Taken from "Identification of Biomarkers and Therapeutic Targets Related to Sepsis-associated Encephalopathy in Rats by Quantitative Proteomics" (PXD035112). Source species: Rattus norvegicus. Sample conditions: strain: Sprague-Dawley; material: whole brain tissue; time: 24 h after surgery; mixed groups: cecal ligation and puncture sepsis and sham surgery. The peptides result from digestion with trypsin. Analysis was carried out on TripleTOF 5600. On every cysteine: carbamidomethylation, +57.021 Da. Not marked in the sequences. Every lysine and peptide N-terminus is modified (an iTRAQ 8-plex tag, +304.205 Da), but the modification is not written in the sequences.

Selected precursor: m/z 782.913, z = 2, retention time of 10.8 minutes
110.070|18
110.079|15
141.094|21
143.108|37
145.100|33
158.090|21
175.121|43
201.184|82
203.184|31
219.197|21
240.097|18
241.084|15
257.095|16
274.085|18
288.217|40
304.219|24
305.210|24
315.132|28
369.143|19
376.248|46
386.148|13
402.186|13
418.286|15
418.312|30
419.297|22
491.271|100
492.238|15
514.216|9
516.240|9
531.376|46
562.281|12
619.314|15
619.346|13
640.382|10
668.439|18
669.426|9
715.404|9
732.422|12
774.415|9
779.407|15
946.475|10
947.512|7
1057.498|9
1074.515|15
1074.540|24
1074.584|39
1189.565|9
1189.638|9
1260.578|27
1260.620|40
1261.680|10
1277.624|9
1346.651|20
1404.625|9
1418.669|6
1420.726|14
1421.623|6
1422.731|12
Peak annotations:
175.121: y1
946.475: y7
1074.540: y8
1189.565: y9
376.248: b1
491.271: b2
619.346: b3
732.422: b4
1277.624: b8
158.090: y1-17
1057.498: y8-17
715.404: b4-17
1260.578: b8-17
ID: ADQLCQQELR (confidence 99%)
Theoretical neutral mass: 1563.7982 Da
Explained intensity: 27%
Backbone bonds with an ion: 6 of 9
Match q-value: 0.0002
Neutral mass: 1563.811 Da